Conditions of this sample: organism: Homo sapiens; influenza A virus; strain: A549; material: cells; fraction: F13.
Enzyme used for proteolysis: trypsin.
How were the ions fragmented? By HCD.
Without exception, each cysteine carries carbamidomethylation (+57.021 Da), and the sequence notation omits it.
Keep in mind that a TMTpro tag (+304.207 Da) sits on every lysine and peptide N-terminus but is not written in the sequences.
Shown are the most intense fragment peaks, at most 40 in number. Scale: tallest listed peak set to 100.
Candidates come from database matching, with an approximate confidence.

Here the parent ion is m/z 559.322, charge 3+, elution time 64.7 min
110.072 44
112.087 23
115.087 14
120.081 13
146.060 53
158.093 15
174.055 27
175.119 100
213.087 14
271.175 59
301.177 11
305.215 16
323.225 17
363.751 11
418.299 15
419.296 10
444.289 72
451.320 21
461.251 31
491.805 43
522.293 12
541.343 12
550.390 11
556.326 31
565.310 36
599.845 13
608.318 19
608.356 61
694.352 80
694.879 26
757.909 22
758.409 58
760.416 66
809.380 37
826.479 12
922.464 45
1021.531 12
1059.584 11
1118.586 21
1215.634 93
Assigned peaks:
* 112.087 = imm R-NH3
* 158.093 = y1-NH3
* 175.119 = y1
* 271.175 = y2-NH3
* 305.215 = cleaved tag
* 461.251 = y3-NH3
* 491.805 = b6^2+
* 522.293 = int. PPVLD
* 541.343 = b2-NH3
* 556.326 = b7^2+
* 565.310 = y4
* 599.845 = b8^2+
* 608.318 = y10^2+
* 694.352 = y5
* 694.879 = b9^2+
* 809.380 = y6
* 922.464 = y7
* 1021.531 = y8
* 1118.586 = y9
* 1215.634 = y10
Candidates, best first: {"RPPVLDESW[+3.9949]IR": 0.90}
Chemical formula: C69[13C]7H123N19[15N]2O21 | Protein match: SUN domain-containing protein 1 (SUN1, O94901) | Residues: 131-141 | Species: Homo sapiens | Precursor neutral mass: 1674.944 Da | Residues whose order the peaks leave open: none